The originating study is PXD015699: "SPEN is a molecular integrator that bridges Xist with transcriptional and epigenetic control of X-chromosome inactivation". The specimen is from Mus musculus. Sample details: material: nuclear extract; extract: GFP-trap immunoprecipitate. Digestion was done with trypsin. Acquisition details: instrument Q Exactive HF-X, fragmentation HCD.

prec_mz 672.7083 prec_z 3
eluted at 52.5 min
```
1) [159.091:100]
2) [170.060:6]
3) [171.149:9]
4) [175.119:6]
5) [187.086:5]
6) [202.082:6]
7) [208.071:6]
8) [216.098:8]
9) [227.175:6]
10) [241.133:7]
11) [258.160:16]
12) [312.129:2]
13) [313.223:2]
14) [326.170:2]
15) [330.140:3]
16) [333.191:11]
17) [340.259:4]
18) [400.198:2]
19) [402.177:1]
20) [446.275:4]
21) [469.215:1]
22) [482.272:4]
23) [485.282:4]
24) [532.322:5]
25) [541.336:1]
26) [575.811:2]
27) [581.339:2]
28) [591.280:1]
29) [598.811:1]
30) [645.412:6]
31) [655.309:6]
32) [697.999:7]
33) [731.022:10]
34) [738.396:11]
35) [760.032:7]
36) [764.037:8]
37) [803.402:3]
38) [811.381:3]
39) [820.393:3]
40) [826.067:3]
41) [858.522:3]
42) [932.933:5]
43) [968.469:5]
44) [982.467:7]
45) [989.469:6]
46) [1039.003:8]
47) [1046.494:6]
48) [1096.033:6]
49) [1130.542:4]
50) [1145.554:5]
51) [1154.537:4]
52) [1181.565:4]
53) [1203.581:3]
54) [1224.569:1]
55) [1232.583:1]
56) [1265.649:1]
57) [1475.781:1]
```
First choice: AKLVEPLDYENVITQRK
Estimated confidence: very likely, 90%
Modified residues: none; Formula: C90H150N24O28; Share of listed intensity explained: 10%
Annotated peaks:
738.396  y12²⁺
645.412  y5
532.322  y4
485.282  y8-H2O²⁺
858.522  y7
313.223  b3
575.811  y9²⁺
541.336  b5
1265.649  y10
1475.781  y12